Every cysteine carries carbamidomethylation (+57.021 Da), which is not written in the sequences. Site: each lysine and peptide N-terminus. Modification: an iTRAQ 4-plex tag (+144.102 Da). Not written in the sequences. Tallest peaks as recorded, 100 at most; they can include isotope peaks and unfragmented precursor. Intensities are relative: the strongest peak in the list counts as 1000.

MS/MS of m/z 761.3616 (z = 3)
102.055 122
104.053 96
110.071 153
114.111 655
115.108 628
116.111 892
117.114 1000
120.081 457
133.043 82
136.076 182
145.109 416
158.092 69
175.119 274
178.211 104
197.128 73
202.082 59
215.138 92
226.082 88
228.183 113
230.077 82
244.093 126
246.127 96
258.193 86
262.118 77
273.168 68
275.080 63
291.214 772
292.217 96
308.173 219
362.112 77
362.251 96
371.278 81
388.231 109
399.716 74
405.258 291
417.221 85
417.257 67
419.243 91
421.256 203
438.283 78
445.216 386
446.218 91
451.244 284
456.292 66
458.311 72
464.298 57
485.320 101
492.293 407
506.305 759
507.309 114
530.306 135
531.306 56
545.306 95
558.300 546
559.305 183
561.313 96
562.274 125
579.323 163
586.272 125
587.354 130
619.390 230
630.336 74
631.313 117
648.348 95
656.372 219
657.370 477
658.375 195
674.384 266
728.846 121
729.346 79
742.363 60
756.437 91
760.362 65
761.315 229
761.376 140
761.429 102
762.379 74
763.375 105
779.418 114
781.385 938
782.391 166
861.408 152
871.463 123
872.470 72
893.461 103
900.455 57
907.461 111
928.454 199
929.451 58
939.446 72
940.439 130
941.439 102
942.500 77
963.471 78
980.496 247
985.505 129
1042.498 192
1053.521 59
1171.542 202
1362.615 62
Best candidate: YLASSDFNEMSNCITNK
P(correct): 99%
Could also be: n/a
Calculated monoisotopic mass: 2281.0599 Da
Bonds covered: 15 of 16
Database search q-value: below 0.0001
Organism: Mus musculus
Observed mass: 2281.063 Da
Order taken from the database: S5-D6
Assignments:
ion	m/z
imm E	102.055
imm M	104.053
tag reporter	114.111
tag reporter	115.108
tag reporter	116.111
tag reporter	117.114
imm F	120.081
imm C(cam)	133.043
imm Y	136.076
tag ion	145.109
internal IT-18	197.128
internal SN	202.082
internal IT	215.138
internal NE-18	226.082
internal NE	244.093
internal FN	262.118
internal NC	275.080
y1	291.214
y1 isotope	292.217
b1	308.173
internal SNC	362.112
y2-17	388.231
y2	405.258
b2	421.256
a3	464.298
b3	492.293
y3	506.305
y3 isotope	507.309
b4-18	561.313
b4	579.323
y4	619.390
b5-18	648.348
b6-18	763.375
y5	779.418
b6	781.385
b6 isotope	782.391
y6	893.461
a7	900.455
b7	928.454
b7 isotope	929.451
y7-17	963.471
y7	980.496
b8	1042.498
b9	1171.542

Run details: Sample: Mus musculus. Sample details: material: sperm; itraq mix: Cmtm4 knockout and wild type. Proteins were cut into peptides with trypsin. The measurements were made on Q Exactive.